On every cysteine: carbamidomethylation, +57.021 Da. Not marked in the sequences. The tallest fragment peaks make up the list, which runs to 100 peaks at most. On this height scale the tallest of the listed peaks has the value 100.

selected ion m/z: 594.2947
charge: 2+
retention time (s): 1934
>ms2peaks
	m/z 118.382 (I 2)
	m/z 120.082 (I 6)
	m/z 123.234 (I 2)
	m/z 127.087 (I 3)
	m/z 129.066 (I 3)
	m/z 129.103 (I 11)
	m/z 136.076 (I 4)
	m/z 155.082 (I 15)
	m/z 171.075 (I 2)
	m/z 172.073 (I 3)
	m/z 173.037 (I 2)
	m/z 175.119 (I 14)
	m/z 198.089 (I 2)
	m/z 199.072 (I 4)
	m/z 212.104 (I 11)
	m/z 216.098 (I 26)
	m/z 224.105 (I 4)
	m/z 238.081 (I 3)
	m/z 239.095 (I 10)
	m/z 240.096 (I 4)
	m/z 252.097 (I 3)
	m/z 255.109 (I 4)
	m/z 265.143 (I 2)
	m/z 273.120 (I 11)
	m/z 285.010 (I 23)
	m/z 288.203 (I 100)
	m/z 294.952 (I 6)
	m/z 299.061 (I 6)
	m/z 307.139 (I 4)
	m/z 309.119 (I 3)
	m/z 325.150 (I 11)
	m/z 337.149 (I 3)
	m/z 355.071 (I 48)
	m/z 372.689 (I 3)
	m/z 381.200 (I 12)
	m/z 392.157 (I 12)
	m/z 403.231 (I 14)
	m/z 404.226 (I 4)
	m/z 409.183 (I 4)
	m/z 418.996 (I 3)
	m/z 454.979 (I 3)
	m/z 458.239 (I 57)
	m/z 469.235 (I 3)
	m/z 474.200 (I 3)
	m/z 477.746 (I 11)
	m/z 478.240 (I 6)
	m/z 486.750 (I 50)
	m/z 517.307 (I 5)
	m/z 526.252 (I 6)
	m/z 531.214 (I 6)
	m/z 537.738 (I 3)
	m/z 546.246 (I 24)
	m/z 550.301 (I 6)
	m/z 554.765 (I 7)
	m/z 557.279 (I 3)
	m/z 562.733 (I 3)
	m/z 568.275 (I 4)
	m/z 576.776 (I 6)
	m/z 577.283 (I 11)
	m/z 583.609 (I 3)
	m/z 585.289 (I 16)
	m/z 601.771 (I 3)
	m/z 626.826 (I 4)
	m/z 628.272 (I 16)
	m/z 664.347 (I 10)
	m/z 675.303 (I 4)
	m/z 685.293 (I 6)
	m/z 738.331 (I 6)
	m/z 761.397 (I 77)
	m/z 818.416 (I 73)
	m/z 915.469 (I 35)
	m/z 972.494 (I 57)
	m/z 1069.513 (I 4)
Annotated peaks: 120.082 [F immonium] | 127.087 [int(GP-CO)] | 155.082 [int(GP)] | 172.073 [int(NG)] | 175.119 [y1] | 198.089 [b2-H2O] | 199.072 [b2-NH3] | 212.104 [int(PN)] | 216.098 [b2] | 255.109 [b3-H2O] | 273.120 [b3] | 288.203 [y2] | 372.689 [y6-NH3²⁺] | 381.200 [y6²⁺] | 403.231 [y3] | 409.183 [b5-H2O] | 458.239 [y8²⁺] | 474.200 [int(PNFD)] | 477.746 [y9-H2O²⁺] | 478.240 [y9-NH3²⁺] | 486.750 [y9²⁺] | 550.301 [y4] | 585.289 [p-H2O²⁺] | 628.272 [int(PGPNFD)] | 664.347 [y5] | 761.397 [y6] | 818.416 [y7] | 915.469 [y8] | 972.494 [y9] | 1069.513 [y10-NH3]
Peptide: TNGPGPNFDLR
Confidence: very strong
Modified residues: none
Formula: C51H78N16O17
Monoisotopic mass: 1186.5731 Da
Precursor error: +1.5 ppm
Backbone bonds with an ion: 9 of 10
Source protein: Decapping and exoribonuclease protein (DXO, O77932)
Position in protein: 75-85
Species: Homo sapiens
Precursor neutral mass: 1186.575 Da
Order not fixed by the main ion series: T1-N2

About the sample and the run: Sample source (organism): Homo sapiens. Fragmentation was done with HCD.